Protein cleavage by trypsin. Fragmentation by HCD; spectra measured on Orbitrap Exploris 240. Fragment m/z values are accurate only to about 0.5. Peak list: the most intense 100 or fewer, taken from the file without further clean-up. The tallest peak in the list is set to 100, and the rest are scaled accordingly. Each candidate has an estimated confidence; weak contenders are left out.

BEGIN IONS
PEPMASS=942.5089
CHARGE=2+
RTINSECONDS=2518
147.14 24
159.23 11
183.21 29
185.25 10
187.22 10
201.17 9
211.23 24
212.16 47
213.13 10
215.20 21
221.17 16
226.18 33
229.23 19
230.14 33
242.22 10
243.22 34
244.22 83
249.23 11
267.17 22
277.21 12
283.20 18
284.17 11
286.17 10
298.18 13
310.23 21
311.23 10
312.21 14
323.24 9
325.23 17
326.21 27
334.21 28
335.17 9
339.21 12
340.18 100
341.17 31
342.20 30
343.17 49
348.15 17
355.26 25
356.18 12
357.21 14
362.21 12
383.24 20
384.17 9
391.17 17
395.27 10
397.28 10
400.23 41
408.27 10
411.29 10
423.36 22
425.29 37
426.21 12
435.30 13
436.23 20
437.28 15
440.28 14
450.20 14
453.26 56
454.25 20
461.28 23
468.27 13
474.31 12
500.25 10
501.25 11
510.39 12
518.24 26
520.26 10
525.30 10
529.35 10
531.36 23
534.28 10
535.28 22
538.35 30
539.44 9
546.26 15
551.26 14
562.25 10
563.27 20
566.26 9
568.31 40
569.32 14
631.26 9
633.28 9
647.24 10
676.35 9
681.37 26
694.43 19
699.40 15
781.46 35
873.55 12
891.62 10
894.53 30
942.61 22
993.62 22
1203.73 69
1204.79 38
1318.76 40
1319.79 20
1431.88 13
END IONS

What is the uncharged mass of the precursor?
From (m/z − 1.00728) × 2 we get 1883.003 Da.

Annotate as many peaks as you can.
- y1 +K, 147.14
- y2 +P, 244.22
- y4 +TE, 474.31
- y5 +G, 531.36
- y6 +Y, 694.43
- y7 +S, 781.46
- y8 +L, 894.53
- y9 +V, 993.62
- y11 +PI, 1203.73
- y12 +D, 1318.76
- y13 +I, 1431.88
- b2 +IP, 211.23
- b3 +N, 325.23
- b4 +Q, 453.26
- b5 +I, 566.26
- b6 +D, 681.37
- b8 +PI, 891.62
- y2-18, 226.18
- y3-18, 355.26
- y6-18, 676.35
- b4-18, 435.30
- b4-17, 436.23
- b8-18, 873.55
- a2, 183.21
- a4, 425.29
- a5, 538.35
- b4 iso1, 454.25
- y11 iso1, 1204.79
- y12 iso1, 1319.79

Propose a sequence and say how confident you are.
1. IPNQIDPIVLSYGTEPK (near certain)

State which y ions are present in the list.
y1, y2, y4, y5, y6, y7, y8, y9, y11, y12 and y13.

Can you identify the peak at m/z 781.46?
The peak at m/z 781.46 is y7: the last 7 residues (SYGTEPK), charge 1+.

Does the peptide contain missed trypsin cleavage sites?
There are none.

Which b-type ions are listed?
b2, b3, b4, b5, b6 and b8.